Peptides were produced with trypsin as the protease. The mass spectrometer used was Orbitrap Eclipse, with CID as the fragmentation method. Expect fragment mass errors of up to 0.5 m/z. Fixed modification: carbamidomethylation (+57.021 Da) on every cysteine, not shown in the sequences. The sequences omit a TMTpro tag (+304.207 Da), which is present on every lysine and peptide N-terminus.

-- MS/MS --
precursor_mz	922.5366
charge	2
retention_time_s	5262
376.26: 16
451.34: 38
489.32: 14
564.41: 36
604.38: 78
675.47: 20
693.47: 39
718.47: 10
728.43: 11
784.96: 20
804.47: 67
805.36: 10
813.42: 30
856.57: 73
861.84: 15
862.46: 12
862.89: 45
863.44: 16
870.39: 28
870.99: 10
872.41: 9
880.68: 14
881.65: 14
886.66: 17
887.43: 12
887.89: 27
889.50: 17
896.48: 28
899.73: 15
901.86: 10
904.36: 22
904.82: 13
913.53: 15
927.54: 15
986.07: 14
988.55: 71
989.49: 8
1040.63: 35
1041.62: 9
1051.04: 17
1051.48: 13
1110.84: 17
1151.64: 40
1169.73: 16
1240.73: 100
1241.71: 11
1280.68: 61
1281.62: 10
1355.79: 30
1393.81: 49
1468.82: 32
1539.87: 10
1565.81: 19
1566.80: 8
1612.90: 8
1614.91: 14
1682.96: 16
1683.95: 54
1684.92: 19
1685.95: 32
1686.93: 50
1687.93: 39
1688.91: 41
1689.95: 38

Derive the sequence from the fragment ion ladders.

For the precursor at m/z 922.5366 in charge state 2+, the neutral mass is 1843.059 Da.

y ions: C-terminus first, starting mass water plus a proton (19.018):
y1 451.34: +432.32 = K(+304.21)
y2 564.41: +113.07 = L/I
y3 693.47: +129.06 = E
y4 856.57: +163.10 = Y
y5 927.54: +70.97 = A
y6 1040.63: +113.09 = L/I
y7 1169.73: +129.10 = E
y8 1240.73: +71.00 = A
y9 1355.79: +115.06 = D
y10 1468.82: +113.03 = L/I
The gap from the last y ion to the whole peptide (MH+) is 375.25, which corresponds to A with the terminal +304.21

With a proton (1.007) as the starting point, the b ladder from the N-terminus reads:
b1 376.26: +375.25 = A with the terminal +304.21
b2 489.32: +113.06 = L/I
b3 604.38: +115.06 = D
b5 804.47: +200.09 = maybe A + E, or L/I + S, or T + V; order not shown
b7 988.55: +184.08 = maybe A + L/I, or P + S; order not shown
b8 1151.64: +163.09 = Y
b9 1280.68: +129.04 = E
b10 1393.81: +113.13 = L/I
Step from the last b ion to MH+ less water: 432.25 = K(+304.21)

It matches ALDAELAYELK, which is 1843.059 Da by calculation. Telling L from I takes more than these masses.

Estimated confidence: secure
Peak identities:
1240.73	y8
604.38	b3
856.57	y4
988.55	b7
804.47	b5
1280.68	b9
1393.81	b10
1151.64	b8
693.47	y3
451.34	y1
564.41	y2
1040.63	y6
1468.82	y10
1355.79	y9
675.47	b4 or y3-H2O
889.50	a6
376.26	b1
1169.73	y7
927.54	y5
913.53	precursor-H2O++
489.32	b2
1241.71	y8 isotope
805.36	b5 isotope
1281.62	b9 isotope
1041.62	y6 isotope
989.49	b7 isotope